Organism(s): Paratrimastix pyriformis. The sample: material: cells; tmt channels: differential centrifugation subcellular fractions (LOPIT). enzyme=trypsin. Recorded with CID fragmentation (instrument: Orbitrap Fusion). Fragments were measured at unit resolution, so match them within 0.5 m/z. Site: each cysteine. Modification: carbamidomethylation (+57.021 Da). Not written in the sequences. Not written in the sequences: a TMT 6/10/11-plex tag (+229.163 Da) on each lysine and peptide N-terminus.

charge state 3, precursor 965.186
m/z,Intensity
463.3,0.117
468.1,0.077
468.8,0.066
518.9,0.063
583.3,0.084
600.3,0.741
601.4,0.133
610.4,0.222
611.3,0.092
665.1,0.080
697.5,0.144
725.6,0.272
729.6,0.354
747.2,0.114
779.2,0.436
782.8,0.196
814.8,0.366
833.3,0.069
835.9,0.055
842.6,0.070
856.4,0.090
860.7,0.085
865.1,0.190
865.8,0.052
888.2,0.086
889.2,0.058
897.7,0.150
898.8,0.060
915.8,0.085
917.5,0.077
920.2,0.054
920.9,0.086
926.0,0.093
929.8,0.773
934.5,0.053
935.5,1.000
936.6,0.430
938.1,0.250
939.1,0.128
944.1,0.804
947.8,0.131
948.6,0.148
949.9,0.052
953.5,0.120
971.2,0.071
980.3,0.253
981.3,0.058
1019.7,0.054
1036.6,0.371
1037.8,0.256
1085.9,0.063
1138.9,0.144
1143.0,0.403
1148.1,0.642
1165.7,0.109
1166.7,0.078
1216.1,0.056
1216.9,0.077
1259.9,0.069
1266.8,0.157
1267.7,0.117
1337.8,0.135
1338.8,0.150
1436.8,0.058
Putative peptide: RVDPSQIGM[Oxidation]VEVATETPIDFSK, 99%
Modifications: oxidation on M9; Chemical formula: C121[13C]8H211N29[15N]2O41S; Calculated mass: 2892.5309 Da; Cleavages seen: 14 of 21; Taxon: Paratrimastix pyriformis; Order not shown by the fragments: R1-D3, S5-M9, P17-I18
Matched peaks:
* 463.3 = y2
* 518.9 = y7^2
* 583.3 = b3-17 or y8^2
* 600.3 = b3
* 601.4 = b3 iso1
* 610.4 = y3
* 611.3 = y3 iso1
* 665.1 = b10^2
* 697.5 = b4
* 725.6 = y4
* 729.6 = b11^2
* 779.2 = b12^2
* 814.8 = b13^2
* 833.3 = y13^2
* 865.1 = b14^2
* 897.7 = y14-18^2
* 917.5 = y6-18
* 926.0 = y15-18^2
* 929.8 = b15^2
* 935.5 = y6
* 936.6 = y6 iso1
* 971.2 = b16-18^2
* 980.3 = b16^2
* 1036.6 = y7
* 1143.0 = b19^2
* 1165.7 = y8
* 1166.7 = y8 iso1
* 1216.1 = b20^2
* 1259.9 = b21^2
* 1266.8 = y9
* 1267.7 = y9 iso1
* 1337.8 = y10
* 1436.8 = y11